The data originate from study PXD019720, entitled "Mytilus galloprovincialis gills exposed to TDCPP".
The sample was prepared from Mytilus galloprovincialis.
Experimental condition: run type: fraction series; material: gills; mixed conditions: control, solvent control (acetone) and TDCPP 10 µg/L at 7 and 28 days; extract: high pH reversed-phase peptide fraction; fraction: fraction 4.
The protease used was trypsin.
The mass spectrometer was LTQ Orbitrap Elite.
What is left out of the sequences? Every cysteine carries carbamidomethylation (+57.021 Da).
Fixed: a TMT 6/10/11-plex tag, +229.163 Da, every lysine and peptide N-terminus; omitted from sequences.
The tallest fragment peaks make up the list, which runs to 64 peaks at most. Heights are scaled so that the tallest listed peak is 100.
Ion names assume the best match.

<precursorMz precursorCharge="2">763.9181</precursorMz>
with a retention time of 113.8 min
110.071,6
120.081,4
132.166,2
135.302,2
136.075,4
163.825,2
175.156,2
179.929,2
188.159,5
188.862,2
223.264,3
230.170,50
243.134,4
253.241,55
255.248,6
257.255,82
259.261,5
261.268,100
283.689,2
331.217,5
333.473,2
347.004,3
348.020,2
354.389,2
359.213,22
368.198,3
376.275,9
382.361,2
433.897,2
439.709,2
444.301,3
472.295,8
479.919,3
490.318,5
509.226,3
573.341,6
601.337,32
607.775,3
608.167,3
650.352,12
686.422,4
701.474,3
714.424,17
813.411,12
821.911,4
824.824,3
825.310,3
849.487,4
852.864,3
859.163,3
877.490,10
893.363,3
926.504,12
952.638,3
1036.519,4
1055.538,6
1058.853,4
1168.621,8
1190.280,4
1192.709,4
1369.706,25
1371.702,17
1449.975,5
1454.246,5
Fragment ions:
y1	376.275
y2	490.318
y3	650.352
y4	813.411
y6	1055.538
y7	1168.621
b1	359.213
b2	472.295
b3	601.337
b4	714.424
b5	877.490
a1	331.217
a2	444.301
a3	573.341
a5	849.487
immonium Y	136.075
cleaved tag	230.170
Interpretation: ELELYCNK (confident, 99%)
Monoisotopic mass: 1525.8216 Da
Mass error: +0.0 ppm
Share of listed intensity explained: 34%
Bond coverage: 7 of 7
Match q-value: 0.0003
Precursor neutral mass: 1525.822 Da